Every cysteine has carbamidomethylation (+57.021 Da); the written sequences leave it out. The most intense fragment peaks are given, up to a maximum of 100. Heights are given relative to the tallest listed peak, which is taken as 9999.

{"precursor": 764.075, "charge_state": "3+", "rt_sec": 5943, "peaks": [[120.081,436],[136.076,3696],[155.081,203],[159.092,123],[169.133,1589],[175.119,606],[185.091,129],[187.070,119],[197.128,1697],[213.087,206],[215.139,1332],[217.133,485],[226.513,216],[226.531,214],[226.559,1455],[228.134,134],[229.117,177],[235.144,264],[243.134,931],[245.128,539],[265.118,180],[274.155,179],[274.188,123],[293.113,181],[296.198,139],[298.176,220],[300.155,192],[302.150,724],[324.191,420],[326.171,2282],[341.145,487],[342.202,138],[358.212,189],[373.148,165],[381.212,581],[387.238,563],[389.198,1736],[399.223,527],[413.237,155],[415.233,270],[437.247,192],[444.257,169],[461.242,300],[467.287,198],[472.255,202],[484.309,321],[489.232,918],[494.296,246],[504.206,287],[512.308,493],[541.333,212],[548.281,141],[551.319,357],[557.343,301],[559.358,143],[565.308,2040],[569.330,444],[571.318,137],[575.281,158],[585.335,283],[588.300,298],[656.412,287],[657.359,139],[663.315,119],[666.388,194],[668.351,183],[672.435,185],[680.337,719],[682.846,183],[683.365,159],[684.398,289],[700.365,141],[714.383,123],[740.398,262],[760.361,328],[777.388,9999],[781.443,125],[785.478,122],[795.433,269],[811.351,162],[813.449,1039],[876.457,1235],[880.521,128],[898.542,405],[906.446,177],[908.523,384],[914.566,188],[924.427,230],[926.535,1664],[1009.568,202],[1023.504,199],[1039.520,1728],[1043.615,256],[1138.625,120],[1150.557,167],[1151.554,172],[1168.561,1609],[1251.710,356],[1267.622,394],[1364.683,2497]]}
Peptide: EIVGLGPFIPVEYVPDQYVR
Probability: 99%
Other possibilities: none close
Calculated monoisotopic mass: 2289.2045 Da
Bonds covered: 18 of 19
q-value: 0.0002
Protein match: ABC-type dipeptide transport system, periplasmic component (Ferpe_1837, H9UEE5)
Protein's organism: Fervidobacterium pennivorans
Order not fixed by the main ion series: E1-I2
Interpreted peaks:
y6 777.388
imm(Y) 136.076
y11 1364.683
internal-PVE 326.171
y4 565.308
y6²⁺ 389.198
y8 1039.520
internal-PV 197.128
b9 926.535
y9 1168.561
internal-PV-CO 169.133
a2 215.139
y7 876.457
b8 813.449
b2 243.134
internal-PVEY 489.232
internal-GPF 302.150
y5 680.337
y1 175.119
b4-H2O 381.212
internal-PF 245.128
b4 399.223
b5 512.308
internal-PDQ 341.145
internal-PF-CO 217.133
b6 569.330
imm(F) 120.081
b3-H2O 324.191
a9 898.542
y10 1267.622
b9-H2O 908.523
b6-H2O 551.319
y6-NH3 760.361
a5 484.309
internal-PVEYV 588.300
internal-PDQY 504.206
internal-LGPF 415.233
b8-H2O 795.433
b5-H2O 494.296
a6 541.333
internal-PD 213.087
internal-GP 155.081
b7 666.388
y3 437.247
internal-PFI 358.212
y11²⁺ 682.846
internal-EY 293.113
internal-EY-CO 265.118
internal-VE 229.117
y9-H2O+i 1151.554
y9-H2O 1150.557
y18³⁺ 683.365
y4-NH3 548.281
b3 342.202
internal-GLG 228.134
internal-PD-CO 185.091
y2 274.188
y5-NH3 663.315

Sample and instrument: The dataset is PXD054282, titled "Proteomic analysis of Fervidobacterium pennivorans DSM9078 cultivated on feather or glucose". The sample material stems from Fervidobacterium pennivorans DSM 9078. The sample: strain: DSM 9078; genome: CP003260. enzyme=trypsin. The instrument in this experiment was Orbitrap Exploris 480.